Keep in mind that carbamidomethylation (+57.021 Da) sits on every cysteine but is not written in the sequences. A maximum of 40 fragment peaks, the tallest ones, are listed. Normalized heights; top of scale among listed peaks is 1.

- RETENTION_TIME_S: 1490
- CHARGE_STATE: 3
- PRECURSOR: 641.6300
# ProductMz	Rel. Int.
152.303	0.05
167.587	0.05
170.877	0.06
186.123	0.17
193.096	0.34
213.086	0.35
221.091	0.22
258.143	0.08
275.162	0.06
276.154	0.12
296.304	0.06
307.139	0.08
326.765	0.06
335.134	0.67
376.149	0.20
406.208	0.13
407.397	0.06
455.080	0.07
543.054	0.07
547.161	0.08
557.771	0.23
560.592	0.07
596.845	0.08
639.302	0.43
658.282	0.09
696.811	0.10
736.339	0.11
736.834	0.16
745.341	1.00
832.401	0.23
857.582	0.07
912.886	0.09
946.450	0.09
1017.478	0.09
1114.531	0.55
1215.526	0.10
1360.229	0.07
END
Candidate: GYNVPDYPANPKTDDEK [0.99]
Bonds covered: 10 of 16 | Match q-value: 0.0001 | Protein match: Isocitrate dehydrogenase [NADP] (MSMEG_1654, A0QSZ3) | Residues: 106-122 | Observed mass: 1921.868 Da
Peak annotations:
* 276.154 = y(2)
* 832.401 = y(7)
* 946.450 = y(8)
* 1017.478 = y(9)
* 1114.531 = y(10)
* 557.771 = y(10)++
* 639.302 = y(11)++
* 696.811 = y(12)++
* 745.341 = y(13)++
* 221.091 = b(2)
* 335.134 = b(3)
* 258.143 = y(2)-H2O
* 736.339 = y(13)-H2O++
* 736.834 = y(13)-NH3++
* 193.096 = a(2)
* 307.139 = a(3)
* 213.086 = int. PD
* 376.149 = int. PDY
* 658.282 = int. PDYPAN

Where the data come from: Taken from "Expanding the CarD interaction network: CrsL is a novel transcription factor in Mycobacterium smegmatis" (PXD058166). The origin of the sample is Mycolicibacterium smegmatis. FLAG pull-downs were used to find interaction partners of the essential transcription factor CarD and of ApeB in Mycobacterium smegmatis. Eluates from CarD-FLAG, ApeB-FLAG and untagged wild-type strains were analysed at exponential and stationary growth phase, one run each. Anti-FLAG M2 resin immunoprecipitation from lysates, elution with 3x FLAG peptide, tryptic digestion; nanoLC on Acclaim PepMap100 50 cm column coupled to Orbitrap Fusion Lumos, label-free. Sample details: material: cells; genotype: ApeB-FLAG; treatment: anhydrotetracycline induction; dose: 10 ng/mL anhydrotetracycline; time: stationary phase (24 h); medium: Middlebrook 7H9 with 0.2% glycerol and 0.05% Tween 80; extract: anti-FLAG immunoprecipitation eluate. Enzyme: trypsin. MS/MS on Orbitrap Fusion Lumos, fragmentation by HCD.